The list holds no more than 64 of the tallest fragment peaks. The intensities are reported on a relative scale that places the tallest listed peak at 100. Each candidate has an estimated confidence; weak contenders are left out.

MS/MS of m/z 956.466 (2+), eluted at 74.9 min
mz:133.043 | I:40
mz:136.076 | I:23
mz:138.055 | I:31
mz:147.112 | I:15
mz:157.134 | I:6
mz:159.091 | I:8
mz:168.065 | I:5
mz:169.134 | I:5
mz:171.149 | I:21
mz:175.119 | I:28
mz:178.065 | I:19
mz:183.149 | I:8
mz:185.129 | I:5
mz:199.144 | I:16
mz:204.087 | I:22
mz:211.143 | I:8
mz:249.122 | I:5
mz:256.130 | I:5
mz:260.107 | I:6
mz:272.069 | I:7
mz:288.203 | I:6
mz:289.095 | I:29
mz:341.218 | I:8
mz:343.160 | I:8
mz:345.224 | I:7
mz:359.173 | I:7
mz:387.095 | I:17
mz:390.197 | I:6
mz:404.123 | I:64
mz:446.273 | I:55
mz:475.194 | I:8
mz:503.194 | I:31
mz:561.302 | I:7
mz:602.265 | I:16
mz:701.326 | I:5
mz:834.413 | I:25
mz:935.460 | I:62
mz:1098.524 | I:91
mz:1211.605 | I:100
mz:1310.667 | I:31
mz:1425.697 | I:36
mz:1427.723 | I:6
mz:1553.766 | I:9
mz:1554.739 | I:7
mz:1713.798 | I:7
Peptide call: VVC[+57.0215]QDVLYTC[+57.0215]LDTGLR
Match confidence: 0.99
Alternative assignments: none
Chemical formula: C81H134N22O27S2; Calculated mass: 1910.9230 Da; Share of listed intensity explained: 78%; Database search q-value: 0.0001; Measured neutral mass: 1910.917 Da; Residues the ladder does not order: C10-L11
Fragment matches: 1211.605 y10, 1098.524 y9, 404.123 internal-C[+57.0215]QD, 935.460 y8, 446.273 y4, 133.043 immonium C(cam), 1425.697 y12, 1310.667 y11, 503.194 internal-VC[+57.0215]QD, 289.095 internal-C[+57.0215]Q, 175.119 y1, 834.413 y7, 136.076 immonium Y, 171.149 a2, 199.144 b2, 602.265 b5, 1553.766 y13, 343.160 internal-QDV, 359.173 b3, 1713.798 y14, 345.224 y3, 561.302 y5, 260.107 internal-VC[+57.0215], 288.203 y2, 701.326 b6

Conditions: The biological material was derived from Dreissena polymorpha. Enzyme: trypsin. The mass spectrometer was Q Exactive HF.